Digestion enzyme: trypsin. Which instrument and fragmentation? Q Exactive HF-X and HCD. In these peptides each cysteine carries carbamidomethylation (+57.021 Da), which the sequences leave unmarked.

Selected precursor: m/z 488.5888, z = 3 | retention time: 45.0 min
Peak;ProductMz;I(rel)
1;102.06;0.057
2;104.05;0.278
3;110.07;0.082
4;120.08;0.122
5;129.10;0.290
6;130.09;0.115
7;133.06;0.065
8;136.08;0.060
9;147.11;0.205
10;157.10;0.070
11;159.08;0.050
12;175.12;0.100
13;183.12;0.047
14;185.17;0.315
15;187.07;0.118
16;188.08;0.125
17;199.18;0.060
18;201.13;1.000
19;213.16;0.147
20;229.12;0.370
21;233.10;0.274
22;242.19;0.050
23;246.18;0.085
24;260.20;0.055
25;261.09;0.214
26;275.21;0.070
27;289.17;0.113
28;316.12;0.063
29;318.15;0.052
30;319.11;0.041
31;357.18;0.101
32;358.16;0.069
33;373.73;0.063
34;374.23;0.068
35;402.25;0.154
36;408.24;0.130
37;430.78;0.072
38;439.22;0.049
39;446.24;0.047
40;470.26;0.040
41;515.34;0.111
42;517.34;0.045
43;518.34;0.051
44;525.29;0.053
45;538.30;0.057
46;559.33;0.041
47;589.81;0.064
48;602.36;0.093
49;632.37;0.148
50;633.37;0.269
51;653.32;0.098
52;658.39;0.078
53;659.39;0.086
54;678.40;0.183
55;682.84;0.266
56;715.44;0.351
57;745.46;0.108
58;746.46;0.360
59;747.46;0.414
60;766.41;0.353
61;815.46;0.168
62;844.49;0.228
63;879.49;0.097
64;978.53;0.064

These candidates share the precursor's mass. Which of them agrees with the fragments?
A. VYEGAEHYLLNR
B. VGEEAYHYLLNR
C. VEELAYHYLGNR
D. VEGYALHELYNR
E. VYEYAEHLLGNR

B; VGEEAYHYLLNR.

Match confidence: confident
Peak labels: 129.10: a2, 682.84: y11^2, 678.40: y5, 815.46: y6, 402.25: y3, 408.24: y6^2, 289.17: y2, 515.34: y4, 175.12: y1, 110.07: H immonium, 157.10: b2, 589.81: y9^2, 978.53: y7, 316.12: GEE internal, 136.08: Y immonium, 102.06: E immonium, 525.29: y8^2